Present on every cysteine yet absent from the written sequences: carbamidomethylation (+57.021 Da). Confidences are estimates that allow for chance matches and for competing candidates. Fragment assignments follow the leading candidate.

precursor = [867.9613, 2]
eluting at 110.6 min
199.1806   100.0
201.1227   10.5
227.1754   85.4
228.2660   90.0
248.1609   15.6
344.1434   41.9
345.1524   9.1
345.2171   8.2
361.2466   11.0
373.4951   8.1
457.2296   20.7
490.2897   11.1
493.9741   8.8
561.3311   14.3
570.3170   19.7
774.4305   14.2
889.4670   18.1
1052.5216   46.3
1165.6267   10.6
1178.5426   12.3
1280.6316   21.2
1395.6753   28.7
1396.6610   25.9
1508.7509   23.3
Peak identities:
199.1806,a2+
227.1754,b2+
248.1609,y2+
361.2466,y3+
457.2296,int. LIDN(deam)
490.2897,y4+
561.3311,y5+
570.3170,b5+
774.4305,y7+
889.4670,y8+
1052.5216,y9+
1165.6267,y10+
1280.6316,y11+
1395.6753,y12+
1508.7509,y13+
Candidate peptides:
  ILIDN(deam)IYDNVAELTK: 0.99
Mods: deamidation on N5 | Precursor mass error: -0.4 ppm | Bond coverage: 11 of 14

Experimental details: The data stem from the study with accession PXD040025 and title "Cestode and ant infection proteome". Organism(s): Temnothorax nylanderi. Proteolysis was carried out with trypsin. How were the spectra acquired? On Q Exactive HF, using HCD.